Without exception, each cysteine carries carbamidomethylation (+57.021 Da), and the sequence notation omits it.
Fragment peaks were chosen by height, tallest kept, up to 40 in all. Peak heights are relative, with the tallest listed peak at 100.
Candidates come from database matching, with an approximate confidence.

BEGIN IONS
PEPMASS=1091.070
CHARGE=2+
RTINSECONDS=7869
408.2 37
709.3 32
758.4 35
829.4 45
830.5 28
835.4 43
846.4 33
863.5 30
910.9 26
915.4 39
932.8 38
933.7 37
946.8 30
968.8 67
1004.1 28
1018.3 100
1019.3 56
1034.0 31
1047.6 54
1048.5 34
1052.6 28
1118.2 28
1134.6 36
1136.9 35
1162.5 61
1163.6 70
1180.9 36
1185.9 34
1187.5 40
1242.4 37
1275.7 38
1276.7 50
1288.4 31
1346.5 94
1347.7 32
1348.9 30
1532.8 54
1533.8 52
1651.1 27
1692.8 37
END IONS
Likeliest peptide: DEYLKWAIDAFRLATAAVQ - almost certain, 99%
Modified residues: none
Bonds covered: 8 of 18
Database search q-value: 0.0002
From protein: Probable 5-methyltetrahydropteroyltriglutamate--homocysteine methyltransferase (met26, Q9UT19)
Species: Schizosaccharomyces pombe
Neutral mass: 2180.125 Da
Order not fixed by the main ion series: D1-Y3, L4-K5, A10-F11, R12-A14, T15-Q19
Marked peaks: 829.4 y8, 1047.6 y10, 1162.5 y11, 1275.7 y12, 1346.5 y13, 1532.8 y14, 408.2 b3, 835.4 b6, 1134.6 b9, 1692.8 b14, 830.5 y8 13C, 1048.5 y10 13C, 1347.7 y13 13C, 1533.8 y14 13C

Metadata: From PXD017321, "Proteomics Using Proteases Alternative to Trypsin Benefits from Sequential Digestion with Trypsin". In terms of species, the sample is from Schizosaccharomyces pombe OY26. The sample: strain: oy26; material: whole cell lysate; extract: in-gel digest with AspN. The proteins had been digested by Asp-N. MS2 spectra: CID, acquired on LTQ Orbitrap Elite. MS2 resolution: low (0.5 m/z tolerance).